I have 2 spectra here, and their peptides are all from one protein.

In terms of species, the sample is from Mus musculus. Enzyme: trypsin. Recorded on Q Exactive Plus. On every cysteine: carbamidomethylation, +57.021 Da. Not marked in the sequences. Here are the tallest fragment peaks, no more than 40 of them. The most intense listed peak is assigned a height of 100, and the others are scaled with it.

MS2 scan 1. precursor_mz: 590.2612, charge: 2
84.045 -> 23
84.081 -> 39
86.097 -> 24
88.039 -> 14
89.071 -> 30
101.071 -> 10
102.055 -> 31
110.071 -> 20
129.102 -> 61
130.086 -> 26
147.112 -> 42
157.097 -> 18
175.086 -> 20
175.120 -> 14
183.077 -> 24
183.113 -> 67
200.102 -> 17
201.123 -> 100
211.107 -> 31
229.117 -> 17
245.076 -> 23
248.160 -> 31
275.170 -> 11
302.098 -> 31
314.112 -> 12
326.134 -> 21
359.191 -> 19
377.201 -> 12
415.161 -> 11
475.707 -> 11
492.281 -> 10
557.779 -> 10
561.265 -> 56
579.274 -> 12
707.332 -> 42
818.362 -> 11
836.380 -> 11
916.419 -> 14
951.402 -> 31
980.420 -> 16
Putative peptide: EVDEGAW[Oxidation]ETK
ID confidence: fairly high
Marked peaks: 84.045 is Imm-E-H2O | 84.081 is Imm-K-NH3 | 88.039 is Imm-D | 102.055 is a1 | 129.102 is y1-H2O | 130.086 is y1-NH3 | 147.112 is y1 | 201.123 is a2 | 211.107 is b2-H2O | 229.117 is b2 | 245.076 is int. DE | 248.160 is y2 | 302.098 is int. DEG | 326.134 is b3-H2O | 359.191 is y3-H2O | 377.201 is y3 | 561.265 is y4-H2O | 579.274 is y4 | 707.332 is y6 | 818.362 is y7-H2O | 836.380 is y7 | 951.402 is y8

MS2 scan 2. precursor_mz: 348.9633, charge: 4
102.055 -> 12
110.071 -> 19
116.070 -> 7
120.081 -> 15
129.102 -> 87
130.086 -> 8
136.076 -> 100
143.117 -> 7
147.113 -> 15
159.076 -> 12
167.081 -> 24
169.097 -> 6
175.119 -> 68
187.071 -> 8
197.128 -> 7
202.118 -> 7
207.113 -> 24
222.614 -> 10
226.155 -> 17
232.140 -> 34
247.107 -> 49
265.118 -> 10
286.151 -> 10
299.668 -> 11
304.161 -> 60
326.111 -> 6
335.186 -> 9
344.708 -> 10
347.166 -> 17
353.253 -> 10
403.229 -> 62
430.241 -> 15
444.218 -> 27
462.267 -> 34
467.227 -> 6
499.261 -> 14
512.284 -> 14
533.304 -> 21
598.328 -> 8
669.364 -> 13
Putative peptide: KKLPEKPKPN[Deamidated]GR
ID confidence: high
Marked peaks: 102.055 is Imm-E | 129.102 is b2^2+ | 175.119 is y1 | 222.614 is y4^2+ | 232.140 is y2 | 335.186 is y6^2+ | 344.708 is precursor-NH3^4+ | 347.166 is y3 | 353.253 is b3-NH3 | 444.218 is y4 | 512.284 is y9^2+ | 669.364 is y6

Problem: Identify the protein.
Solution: Protein LYRIC (Mtdh, Q80WJ7).

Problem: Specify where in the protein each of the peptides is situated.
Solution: KKLPEKPKPNGR (119-130), EVDEGAWETK (185-194).

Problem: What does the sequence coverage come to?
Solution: In residues: 22 of 579, or 4%.